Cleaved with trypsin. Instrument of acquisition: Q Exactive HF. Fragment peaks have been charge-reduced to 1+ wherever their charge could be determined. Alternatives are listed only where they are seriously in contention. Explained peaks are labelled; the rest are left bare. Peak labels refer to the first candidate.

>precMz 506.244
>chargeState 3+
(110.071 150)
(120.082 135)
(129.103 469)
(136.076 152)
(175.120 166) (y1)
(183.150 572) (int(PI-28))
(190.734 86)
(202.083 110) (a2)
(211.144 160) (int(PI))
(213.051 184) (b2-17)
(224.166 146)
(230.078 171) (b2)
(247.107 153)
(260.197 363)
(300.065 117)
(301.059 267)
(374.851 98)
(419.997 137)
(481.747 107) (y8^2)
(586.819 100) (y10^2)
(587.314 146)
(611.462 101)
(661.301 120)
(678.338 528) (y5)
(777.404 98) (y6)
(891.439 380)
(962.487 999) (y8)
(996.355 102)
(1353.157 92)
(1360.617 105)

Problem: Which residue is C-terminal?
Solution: Arginine (R).

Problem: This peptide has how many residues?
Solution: Length: 13 residues.

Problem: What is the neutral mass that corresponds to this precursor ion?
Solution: 1515.710 Da. Working: subtract the proton mass 1.00728 from the m/z, then multiply by 3.

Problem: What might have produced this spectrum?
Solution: NDDPIANVNTC(+57.02)KR
Confidence: secure
Other contenders: none

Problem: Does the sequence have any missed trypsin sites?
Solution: Yes, 1: after K12.

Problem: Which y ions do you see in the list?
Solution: y1, y5, y6, y8 and y10.

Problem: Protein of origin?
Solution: 1,3-beta-glucanosyltransferase (BJF96_g5848, A0A2J8CNV3), residues 69 to 81.

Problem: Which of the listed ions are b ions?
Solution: b2.